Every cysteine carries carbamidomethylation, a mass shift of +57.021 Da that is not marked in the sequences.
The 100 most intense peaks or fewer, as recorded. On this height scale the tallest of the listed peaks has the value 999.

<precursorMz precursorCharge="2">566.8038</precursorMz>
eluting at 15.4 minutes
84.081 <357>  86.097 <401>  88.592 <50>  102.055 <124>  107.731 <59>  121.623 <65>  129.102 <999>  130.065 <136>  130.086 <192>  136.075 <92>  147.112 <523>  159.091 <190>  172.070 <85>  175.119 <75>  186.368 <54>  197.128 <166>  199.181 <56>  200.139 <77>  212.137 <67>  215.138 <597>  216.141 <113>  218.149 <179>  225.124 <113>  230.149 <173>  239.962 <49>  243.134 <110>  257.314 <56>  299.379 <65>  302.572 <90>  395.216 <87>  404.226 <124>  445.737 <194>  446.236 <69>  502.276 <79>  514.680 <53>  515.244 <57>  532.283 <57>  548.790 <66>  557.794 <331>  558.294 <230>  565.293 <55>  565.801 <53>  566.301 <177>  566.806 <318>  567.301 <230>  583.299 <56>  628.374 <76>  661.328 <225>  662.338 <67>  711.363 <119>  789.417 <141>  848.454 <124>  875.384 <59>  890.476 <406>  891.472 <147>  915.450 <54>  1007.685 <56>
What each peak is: 147.112: y1; 218.149: y2; 404.226: y3; 532.283: y4; 661.328: y5; 789.417: y6; 395.216: y6++; 890.476: y7; 445.737: y7++; 502.276: y8++; 243.134: b2; 915.450: b7; 129.102: y1-H2O; 130.086: y1-NH3; 200.139: y2-H2O; 225.124: b2-H2O; 583.299: b5-H2O; 711.363: b6-H2O; 102.055: a1; 215.138: a2; 557.794: parent-H2O++; 212.137: TK-H2O internal; 230.149: TK internal; 84.081: imm. K-NH3; 86.097: imm. L/I; 159.091: imm. W; 216.141: a2 iso1; 446.236: y7++ iso1; 558.294: parent-H2O++ iso1; 662.338: y5 iso1; 891.472: y7 iso1
Rank 1: ELTKEQWAK (99%)
Molecular formula: C51H81N13O16; Theoretical neutral mass: 1131.5924 Da; Protein match: Triosephosphate isomerase (ASPBRDRAFT_165916, A0A1L9UZR2); Protein's organism: Aspergillus brasiliensis; Order not fixed by the main ion series: none

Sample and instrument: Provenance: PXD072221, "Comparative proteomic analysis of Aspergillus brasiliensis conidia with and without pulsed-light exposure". This one is from Aspergillus brasiliensis CBS 101740. Recorded for this sample: strain: CBS 101740; material: conidia; treatment: pulsed light; dose: 1.24 J/cm2. Digestion protease: trypsin. For these measurements the instrument was Q Exactive HF.